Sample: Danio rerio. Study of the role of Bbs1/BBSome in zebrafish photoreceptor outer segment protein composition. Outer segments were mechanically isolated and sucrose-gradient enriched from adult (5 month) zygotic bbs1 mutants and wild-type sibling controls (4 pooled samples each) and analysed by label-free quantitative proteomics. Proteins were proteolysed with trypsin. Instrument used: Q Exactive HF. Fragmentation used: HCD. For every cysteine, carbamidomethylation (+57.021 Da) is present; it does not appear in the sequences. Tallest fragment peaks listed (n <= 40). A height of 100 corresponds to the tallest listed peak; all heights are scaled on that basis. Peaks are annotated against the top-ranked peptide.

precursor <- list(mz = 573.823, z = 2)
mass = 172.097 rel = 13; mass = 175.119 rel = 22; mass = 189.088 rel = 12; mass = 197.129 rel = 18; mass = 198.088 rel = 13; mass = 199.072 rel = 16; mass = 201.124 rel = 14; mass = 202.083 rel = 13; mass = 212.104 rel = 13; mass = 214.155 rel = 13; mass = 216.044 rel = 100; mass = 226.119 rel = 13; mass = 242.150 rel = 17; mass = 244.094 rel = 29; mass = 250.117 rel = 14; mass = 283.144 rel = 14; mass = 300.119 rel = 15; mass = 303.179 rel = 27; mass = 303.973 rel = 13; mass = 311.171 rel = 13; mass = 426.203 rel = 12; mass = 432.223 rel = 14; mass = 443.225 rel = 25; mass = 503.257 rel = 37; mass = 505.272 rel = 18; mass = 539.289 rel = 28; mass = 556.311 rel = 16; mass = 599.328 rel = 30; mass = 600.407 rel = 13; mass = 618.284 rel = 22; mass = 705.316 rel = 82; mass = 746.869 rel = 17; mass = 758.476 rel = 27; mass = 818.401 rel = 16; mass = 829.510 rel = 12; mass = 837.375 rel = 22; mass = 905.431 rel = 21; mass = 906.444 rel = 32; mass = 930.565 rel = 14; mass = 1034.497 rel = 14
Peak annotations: 600.41 = y6, 758.48 = y8, 829.51 = y9, 930.57 = y10, 199.07 = b2-H2O, 300.12 = b3-H2O, 189.09 = a2
Peptide call: DTTASAVAIGLK - probable
Bond coverage: 4 of 11; Protein match: Trifunctional enzyme subunit alpha, mitochondrial (hadhaa, A7YT47); Residues: 518-529; Taxon: Danio rerio; Order taken from the database: D1-T2, S5-A6, V7-K12
Probable co-eluting peptide: QISNLQQSISDAEQR, charge 3, m/z 572.96; its peaks: 175.12 = y1, 242.15 = b2, 303.18 = y2, 432.22 = y3, 443.23 = b4, 503.26 = y4, 556.31 = b5, 618.28 = y5, 705.32 = y6, 818.40 = y7, 905.43 = y8